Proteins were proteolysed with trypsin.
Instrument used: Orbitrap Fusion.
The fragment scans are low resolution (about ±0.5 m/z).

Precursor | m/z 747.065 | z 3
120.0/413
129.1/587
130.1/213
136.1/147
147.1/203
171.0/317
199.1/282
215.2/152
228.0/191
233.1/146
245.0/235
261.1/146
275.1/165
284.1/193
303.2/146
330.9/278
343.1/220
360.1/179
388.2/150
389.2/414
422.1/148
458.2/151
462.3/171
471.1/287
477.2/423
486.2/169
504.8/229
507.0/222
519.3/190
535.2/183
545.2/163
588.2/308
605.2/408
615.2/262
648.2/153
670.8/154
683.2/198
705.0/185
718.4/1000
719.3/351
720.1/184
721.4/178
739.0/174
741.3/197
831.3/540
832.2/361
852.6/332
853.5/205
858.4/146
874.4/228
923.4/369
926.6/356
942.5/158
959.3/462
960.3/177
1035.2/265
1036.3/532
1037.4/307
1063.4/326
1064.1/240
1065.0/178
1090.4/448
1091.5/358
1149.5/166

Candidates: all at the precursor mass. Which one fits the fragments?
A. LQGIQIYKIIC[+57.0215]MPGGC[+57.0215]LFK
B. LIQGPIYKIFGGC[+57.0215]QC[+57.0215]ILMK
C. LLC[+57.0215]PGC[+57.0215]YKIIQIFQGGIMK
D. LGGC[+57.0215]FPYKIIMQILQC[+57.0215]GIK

Answer: D
Matched fragment ions of the b and y series: 5 for A, 4 for B, 4 for C and 22 for D.

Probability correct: 99%
Peak assignments: 147.1 -> y1; 477.2 -> y4; 605.2 -> y5; 303.2 -> y5++; 718.4 -> y6; 831.3 -> y7; 959.3 -> y8; 1090.4 -> y9; 852.6 -> y14++; 926.6 -> y15++; 1035.2 -> y17++; 1063.4 -> y18++; 171.0 -> b2; 228.0 -> b3; 535.2 -> b5; 923.4 -> b8; 462.3 -> b8++; 1036.3 -> b9; 1149.5 -> b10; 705.0 -> b12++; 129.1 -> y1-H2O; 588.2 -> y5-NH3; 360.1 -> a4 or y6++; 741.3 -> precursor-H2O+++; 120.0 -> Imm-F; 136.1 -> Imm-Y; 719.3 -> y6 isotope; 832.2 -> y7 isotope; 960.3 -> y8 isotope; 1037.4 -> b9 isotope; 1091.5 -> y9 isotope